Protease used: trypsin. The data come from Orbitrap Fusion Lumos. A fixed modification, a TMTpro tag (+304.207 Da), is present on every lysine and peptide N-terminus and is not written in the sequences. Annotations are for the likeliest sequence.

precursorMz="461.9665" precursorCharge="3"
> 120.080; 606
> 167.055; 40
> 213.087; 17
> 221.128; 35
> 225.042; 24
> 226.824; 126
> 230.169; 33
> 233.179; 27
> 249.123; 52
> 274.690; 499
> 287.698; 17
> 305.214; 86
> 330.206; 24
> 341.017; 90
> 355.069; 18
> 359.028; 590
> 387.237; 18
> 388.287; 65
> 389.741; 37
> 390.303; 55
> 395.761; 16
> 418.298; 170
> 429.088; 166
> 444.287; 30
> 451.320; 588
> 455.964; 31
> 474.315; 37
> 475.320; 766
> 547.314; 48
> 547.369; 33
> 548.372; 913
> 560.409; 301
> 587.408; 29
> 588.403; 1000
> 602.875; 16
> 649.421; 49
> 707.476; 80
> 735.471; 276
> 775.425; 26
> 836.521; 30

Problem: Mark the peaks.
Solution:
- 451.32: y1 +K
- 548.37: y2 +P
- 274.69: y2^2
- 649.42: y3 +T
- 418.30: b1 +L
- 475.32: b2 +G
- 588.40: b3 +I
- 735.47: b4 +F
- 836.52: b5 +T
- 389.74: y4-H2O^2
- 390.30: a1
- 560.41: a3
- 707.48: a4
- 455.96: precursor-H2O^3
- 221.13: int(FT-CO)
- 249.12: int(FT)
- 120.08: imm F
- 305.21: cleaved tag

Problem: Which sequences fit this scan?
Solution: LGIFTPK
Match confidence: very strong
Next best: none